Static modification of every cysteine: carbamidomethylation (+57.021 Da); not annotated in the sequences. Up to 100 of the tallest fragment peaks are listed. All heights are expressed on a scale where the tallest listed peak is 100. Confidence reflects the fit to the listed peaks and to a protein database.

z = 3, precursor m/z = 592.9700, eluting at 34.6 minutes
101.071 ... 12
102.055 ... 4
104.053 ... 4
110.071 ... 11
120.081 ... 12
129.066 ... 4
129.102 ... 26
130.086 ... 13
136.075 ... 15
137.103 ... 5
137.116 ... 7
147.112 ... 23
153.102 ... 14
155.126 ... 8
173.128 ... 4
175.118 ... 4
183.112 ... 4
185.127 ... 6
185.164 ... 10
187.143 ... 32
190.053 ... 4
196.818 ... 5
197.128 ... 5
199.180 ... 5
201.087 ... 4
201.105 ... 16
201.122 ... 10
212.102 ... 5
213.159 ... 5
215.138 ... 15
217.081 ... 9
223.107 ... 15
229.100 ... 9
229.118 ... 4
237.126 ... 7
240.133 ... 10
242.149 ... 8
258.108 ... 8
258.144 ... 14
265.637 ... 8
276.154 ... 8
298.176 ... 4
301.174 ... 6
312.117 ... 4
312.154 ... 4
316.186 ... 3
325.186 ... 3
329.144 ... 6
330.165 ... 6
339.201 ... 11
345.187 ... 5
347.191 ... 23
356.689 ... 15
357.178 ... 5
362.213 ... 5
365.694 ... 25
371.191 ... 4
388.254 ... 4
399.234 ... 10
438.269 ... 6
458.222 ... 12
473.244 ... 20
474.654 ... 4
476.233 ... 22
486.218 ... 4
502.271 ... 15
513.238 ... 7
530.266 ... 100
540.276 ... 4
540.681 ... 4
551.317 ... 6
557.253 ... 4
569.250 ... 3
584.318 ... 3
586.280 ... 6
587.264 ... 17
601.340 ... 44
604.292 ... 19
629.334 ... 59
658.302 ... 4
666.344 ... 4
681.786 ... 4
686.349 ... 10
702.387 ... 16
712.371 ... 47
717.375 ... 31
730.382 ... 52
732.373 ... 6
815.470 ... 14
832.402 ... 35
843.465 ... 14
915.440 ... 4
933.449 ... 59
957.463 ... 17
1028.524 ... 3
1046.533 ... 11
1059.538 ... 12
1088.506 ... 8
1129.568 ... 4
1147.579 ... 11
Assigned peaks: y1 = 147.11, y2 = 276.15, y3 = 347.19, y4 = 476.23, y5 = 604.29, y6 = 717.38, y7 = 832.40, y8 = 933.45, y9 = 1046.53, y10 = 1147.58, b3 = 345.19, b4 = 473.24, b4++ = 237.13, b5 = 530.27, b5++ = 265.64, b6 = 629.33, b7 = 730.38, b7++ = 365.69, b8 = 843.47, b10 = 1059.54, y1-H2O = 129.10, y1-NH3 = 130.09, y2-H2O = 258.14, y3-NH3 = 330.17, y4-H2O = 458.22, y5-H2O = 586.28, y5-NH3 = 587.26, y8-H2O = 915.44, y9-H2O = 1028.52, y10-H2O = 1129.57, b5-NH3 = 513.24, b7-H2O = 712.37, b7-H2O++ = 356.69, b7-NH3++ = 357.18, a5 = 502.27, a6 = 601.34, a7 = 702.39, a8 = 815.47, internal VT-CO = 173.13, internal VT-H2O = 183.11, internal TL-CO = 187.14, internal TL-H2O = 197.13, internal EA = 201.09, internal VT = 201.12, internal TL = 215.14, internal TD = 217.08, internal DL = 229.12, internal LQ = 242.15, internal QE = 258.11, internal TLT-H2O = 298.18, internal TLT = 316.19, internal QEA = 329.14, internal LQE = 371.19, internal DLQE = 486.22, immonium Q = 101.07, immonium E = 102.06
Ranked matches:
  RSTQGVTLTDLQEAEK via the M+1 peak	0.90
Modified residues: none
Molecular formula: C73H126N22O29
Cleavages seen: 13 of 15
From protein: Protein phosphatase 1 regulatory subunit 12A (PPP1R12A, O14974)
Residues: 694-709
Taxon: Homo sapiens
Precursor neutral mass: 1775.888 Da (M+1 peak)
Order not fixed by the main ion series: R1-T3

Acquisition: The sample was obtained from Homo sapiens. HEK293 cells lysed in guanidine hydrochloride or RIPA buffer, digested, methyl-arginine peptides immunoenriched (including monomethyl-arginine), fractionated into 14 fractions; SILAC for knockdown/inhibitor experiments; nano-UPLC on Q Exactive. Conditions of this sample: strain: HEK293; material: cells; extract: total proteome; method: SILAC labelling; fraction: 14. Digested with trypsin. Tandem mass spectra were obtained by HCD.